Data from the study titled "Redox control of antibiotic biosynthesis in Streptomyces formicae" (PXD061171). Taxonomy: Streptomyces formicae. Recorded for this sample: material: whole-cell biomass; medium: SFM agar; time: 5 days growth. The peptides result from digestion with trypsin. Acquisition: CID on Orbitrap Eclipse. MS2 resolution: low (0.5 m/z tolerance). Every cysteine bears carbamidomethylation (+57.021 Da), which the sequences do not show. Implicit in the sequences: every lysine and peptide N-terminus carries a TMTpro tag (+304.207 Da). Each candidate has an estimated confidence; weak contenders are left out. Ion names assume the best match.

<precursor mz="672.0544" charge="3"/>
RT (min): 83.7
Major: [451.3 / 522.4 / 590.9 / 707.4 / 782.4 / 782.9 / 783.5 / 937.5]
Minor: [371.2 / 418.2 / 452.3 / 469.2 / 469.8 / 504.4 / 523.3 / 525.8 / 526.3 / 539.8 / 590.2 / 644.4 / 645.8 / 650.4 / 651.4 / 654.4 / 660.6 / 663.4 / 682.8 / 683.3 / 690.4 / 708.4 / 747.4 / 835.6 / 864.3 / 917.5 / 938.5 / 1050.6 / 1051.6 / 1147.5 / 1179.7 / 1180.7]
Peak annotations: 451.3 y1 +K | 522.4 y2 +A | 650.4 y3 +Q | 707.4 y4 +G | 835.6 y5 +Q | 418.2 y5++ | 937.5 b6 | 469.2 b6++ | 1050.6 b7 +L | 525.8 b7++ | 1179.7 b8 +E | 590.2 b8++ | 654.4 b9++ +Q | 683.3 b10++ +G | 747.4 b11++ +Q | 782.4 b12++ +A | 504.4 y2-H2O | 690.4 y4-NH3 | 645.8 b9-H2O++ or b9-NH3++ | 452.3 y1 isotope | 523.3 y2 isotope | 651.4 y3 isotope | 708.4 y4 isotope | 938.5 b6 isotope | 1051.6 b7 isotope | 1180.7 b8 isotope
Ranking: {"TLFDGVLEQGQAK": 0.99}
PTMs: only the fixed ones
Formula: C78[13C]14H150N18[15N]4O27
Theoretical neutral mass: 2013.1392 Da
Mass error: +1.1 ppm
Bonds covered: 7 of 12
Organism: Streptomyces formicae